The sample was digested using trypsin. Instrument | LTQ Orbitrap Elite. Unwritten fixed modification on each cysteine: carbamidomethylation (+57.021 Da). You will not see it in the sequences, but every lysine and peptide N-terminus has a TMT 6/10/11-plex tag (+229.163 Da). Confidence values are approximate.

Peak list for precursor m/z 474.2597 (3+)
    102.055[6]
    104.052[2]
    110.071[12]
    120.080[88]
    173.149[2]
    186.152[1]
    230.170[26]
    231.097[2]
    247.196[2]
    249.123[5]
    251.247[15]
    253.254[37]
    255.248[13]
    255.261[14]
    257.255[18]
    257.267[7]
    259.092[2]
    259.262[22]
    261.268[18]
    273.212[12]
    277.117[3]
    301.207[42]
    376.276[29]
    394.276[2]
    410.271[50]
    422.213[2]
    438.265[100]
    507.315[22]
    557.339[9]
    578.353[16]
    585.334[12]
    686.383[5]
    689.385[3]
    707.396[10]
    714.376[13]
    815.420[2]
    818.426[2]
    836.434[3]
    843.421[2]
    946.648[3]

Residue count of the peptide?
It contains 8 residues.

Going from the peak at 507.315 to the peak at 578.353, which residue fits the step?
The interval measures 71.038 and matches alanine (A), residue mass 71.037.

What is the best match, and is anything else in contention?
  AHFEEAMK: 99%

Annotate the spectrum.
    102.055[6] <Imm-E>
    104.052[2] <Imm-M>
    110.071[12] <Imm-H>
    120.080[88] <Imm-F>
    173.149[2] <?>
    186.152[1] <?>
    230.170[26] <intact tag>
    231.097[2] <internal-EE-CO>
    247.196[2] <?>
    249.123[5] <internal-FE-CO>
    251.247[15] <?>
    253.254[37] <?>
    255.248[13] <?>
    255.261[14] <?>
    257.255[18] <?>
    257.267[7] <?>
    259.092[2] <internal-EE>
    259.262[22] <?>
    261.268[18] <?>
    273.212[12] <a1+>
    277.117[3] <internal-FE>
    301.207[42] <b1+>
    376.276[29] <y1+>
    394.276[2] <?>
    410.271[50] <a2+>
    422.213[2] <b5++>
    438.265[100] <b2+>
    507.315[22] <y2+>
    557.339[9] <a3+>
    578.353[16] <y3+>
    585.334[12] <b3+>
    686.383[5] <a4+>
    689.385[3] <y4-H2O+>
    707.396[10] <y4+>
    714.376[13] <b4+>
    815.420[2] <a5+>
    818.426[2] <y5-H2O+>
    836.434[3] <y5+>
    843.421[2] <b5+>
    946.648[3] <?>

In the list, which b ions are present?
b1, b2, b3, b4 and b5.

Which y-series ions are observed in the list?
y1, y2, y3, y4 and y5.

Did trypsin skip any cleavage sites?
Missed sites: 0.

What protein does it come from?
Transitional endoplasmic reticulum ATPase (MGAL_10B073396, A0A8B6DJV9), residues 676 to 683.